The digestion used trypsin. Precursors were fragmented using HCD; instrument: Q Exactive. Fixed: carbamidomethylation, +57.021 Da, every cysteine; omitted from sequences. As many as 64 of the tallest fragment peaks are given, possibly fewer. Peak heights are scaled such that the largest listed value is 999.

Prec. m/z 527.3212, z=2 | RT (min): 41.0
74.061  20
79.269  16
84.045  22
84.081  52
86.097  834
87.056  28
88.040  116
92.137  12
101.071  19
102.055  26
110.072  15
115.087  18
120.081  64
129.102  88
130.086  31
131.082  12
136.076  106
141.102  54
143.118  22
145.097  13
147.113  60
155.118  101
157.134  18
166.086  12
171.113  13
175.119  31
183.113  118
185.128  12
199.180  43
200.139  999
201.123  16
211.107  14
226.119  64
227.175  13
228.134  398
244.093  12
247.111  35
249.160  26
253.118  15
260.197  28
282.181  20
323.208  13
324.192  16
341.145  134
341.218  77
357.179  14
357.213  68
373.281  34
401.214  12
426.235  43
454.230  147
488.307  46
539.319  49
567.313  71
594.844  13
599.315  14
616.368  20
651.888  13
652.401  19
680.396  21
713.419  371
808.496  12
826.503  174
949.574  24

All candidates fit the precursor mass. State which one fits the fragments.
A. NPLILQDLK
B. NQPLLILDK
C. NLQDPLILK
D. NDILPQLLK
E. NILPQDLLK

The answer is E. Ion matches (b and y): 3 for A, 2 for B, 5 for C, 3 for D and 10 for E.

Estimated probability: 0.99
Peaks accounted for:
- 84.045: immonium Q-NH3
- 84.081: immonium K-NH3
- 86.097: immonium L/I
- 87.056: a1
- 88.040: immonium D
- 101.071: immonium Q
- 129.102: y1-H2O
- 130.086: y1-NH3
- 147.113: y1
- 199.180: internal-IL-CO
- 200.139: a2
- 211.107: b2-NH3
- 226.119: internal-PQ
- 227.175: internal-IL
- 228.134: b2
- 244.093: internal-QD
- 260.197: y2
- 323.208: b3-H2O
- 324.192: b3-NH3
- 341.145: internal-PQD
- 341.218: b3
- 357.179: internal-QDL
- 357.213: y6++
- 373.281: y3
- 454.230: internal-LPQD
- 488.307: y4
- 567.313: internal-PQDLL
- 616.368: y5
- 713.419: y6
- 808.496: y7-H2O
- 826.503: y7